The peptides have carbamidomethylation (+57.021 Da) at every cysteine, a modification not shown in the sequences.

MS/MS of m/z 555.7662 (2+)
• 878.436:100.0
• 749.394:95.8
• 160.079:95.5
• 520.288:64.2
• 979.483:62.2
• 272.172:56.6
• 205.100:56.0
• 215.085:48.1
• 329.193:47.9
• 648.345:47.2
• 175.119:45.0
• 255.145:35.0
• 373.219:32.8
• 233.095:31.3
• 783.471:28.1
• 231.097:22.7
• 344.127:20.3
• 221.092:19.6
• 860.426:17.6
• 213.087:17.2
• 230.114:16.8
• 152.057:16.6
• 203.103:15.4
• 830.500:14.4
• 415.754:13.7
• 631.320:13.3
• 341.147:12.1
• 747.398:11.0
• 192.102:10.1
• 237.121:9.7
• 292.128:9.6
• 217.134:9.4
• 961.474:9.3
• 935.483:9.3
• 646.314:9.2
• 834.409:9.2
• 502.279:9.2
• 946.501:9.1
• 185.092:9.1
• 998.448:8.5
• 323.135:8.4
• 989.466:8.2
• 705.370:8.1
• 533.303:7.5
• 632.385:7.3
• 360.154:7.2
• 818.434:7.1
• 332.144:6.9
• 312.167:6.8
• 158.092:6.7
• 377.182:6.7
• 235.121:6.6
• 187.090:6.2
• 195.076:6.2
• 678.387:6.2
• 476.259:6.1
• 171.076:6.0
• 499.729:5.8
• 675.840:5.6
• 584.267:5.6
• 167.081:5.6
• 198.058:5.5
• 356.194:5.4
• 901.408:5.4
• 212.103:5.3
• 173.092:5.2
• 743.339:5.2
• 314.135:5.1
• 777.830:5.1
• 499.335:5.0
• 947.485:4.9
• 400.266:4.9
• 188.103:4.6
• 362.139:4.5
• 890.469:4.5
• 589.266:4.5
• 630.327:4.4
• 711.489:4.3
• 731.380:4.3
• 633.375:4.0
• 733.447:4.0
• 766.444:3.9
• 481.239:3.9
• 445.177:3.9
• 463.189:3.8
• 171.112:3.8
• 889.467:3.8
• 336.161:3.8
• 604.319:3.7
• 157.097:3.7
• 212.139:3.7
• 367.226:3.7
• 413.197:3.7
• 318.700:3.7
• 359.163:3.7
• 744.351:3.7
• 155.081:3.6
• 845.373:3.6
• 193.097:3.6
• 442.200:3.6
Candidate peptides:
  MTETQFTPR (prob. 99%)
PTMs: none
Chemical formula: C47H75N13O16S
Calculated mass: 1109.5175 Da
Explained intensity: 59%
Protein match: Tryptophan--tRNA ligase (trpS, Q5LWF0)
Taxon: Ruegeria pomeroyi
Neutral mass: 1109.518 Da
Assigned peaks:
  878.44 y7
  749.39 y6
  520.29 y4
  979.48 y8
  272.17 y2
  205.10 a2
  215.09 b2-H2O
  648.35 y5
  175.12 y1
  255.15 y2-NH3
  373.22 y3
  233.10 b2
  231.10 TE internal
  344.13 b3-H2O
  860.43 y7-H2O
  213.09 TE-H2O internal
  230.11 TQ internal
  203.10 TE-CO internal
  631.32 y5-NH3
  961.47 y8-H2O
  502.28 y4-H2O
  332.14 TET internal
  158.09 y1-NH3
  377.18 TQF internal
  356.19 y3-NH3
  212.10 TQ-H2O internal
  314.14 TET-H2O internal
  362.14 b3
  731.38 y6-H2O
  481.24 y8-H2O 2+
  445.18 b4-H2O
  463.19 b4
Likely also present: YGAADVTVSAR (2+, m/z 555.28): b2 221.09, b3 292.13, y5 533.30, y7 747.40, y8 818.43

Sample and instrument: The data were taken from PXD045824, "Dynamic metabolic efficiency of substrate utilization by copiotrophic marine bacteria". The study's record names Alteromonas macleodii and Ruegeria pomeroyi DSS-3. Protease for the digest: trypsin. Instrument | Orbitrap Fusion.